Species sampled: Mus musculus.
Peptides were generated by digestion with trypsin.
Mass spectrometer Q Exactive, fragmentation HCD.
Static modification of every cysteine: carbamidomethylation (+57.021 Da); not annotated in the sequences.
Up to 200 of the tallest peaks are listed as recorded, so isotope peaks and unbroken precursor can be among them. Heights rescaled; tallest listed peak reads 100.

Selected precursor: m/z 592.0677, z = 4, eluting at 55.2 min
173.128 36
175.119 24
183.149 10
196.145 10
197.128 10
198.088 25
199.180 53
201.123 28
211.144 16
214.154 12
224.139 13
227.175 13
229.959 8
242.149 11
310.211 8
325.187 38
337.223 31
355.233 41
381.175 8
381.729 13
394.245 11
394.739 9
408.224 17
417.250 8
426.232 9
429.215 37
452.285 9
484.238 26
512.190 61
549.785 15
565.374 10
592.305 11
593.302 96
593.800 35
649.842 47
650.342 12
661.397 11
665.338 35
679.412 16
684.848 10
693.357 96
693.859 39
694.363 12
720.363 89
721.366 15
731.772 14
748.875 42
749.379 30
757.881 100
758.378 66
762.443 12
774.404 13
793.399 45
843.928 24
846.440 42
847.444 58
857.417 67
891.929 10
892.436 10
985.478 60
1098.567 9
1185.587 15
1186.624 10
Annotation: {"175.12": "y1", "417.25": "y2", "720.36": "y5", "857.42": "y6", "429.22": "y6++", "985.48": "y7", "1098.57": "y8", "549.79": "y8++", "1185.59": "y9", "649.84": "y10++", "693.36": "y11++", "757.88": "y12++", "793.40": "y13++", "843.93": "y14++", "242.15": "b2", "355.23": "b3", "452.29": "b4", "565.37": "b5", "679.41": "b6", "484.24": "y7-H2O++", "684.85": "y11-NH3++", "748.88": "y12-H2O++", "891.93": "y15-H2O++", "224.14": "b2-H2O", "337.22": "b3-H2O", "661.40": "b6-H2O", "762.44": "b7-H2O", "214.15": "a2", "173.13": "SL-CO internal", "183.15": "IP-CO internal", "199.18": "LI-CO internal", "201.12": "SL internal", "211.14": "IP internal", "227.18": "LI internal", "325.19": "PLN internal", "426.23": "PLNT internal", "650.34": "y10++ 13C", "693.86": "y11++ 13C", "694.36": "y11++ 13C2", "721.37": "y5 13C", "749.38": "y12-H2O++ 13C", "758.38": "y12++ 13C", "892.44": "y15-H2O++ 13C"}
Best hit: QLIPLNTAESLSLQHSESK[GG]R
Match confidence: confident, 99%
Modified residues: a diglycine remnant of ubiquitin on K19 | Bond coverage: 16 of 19 | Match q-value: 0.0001 | Organism: Mus musculus | Neutral mass: 2364.242 Da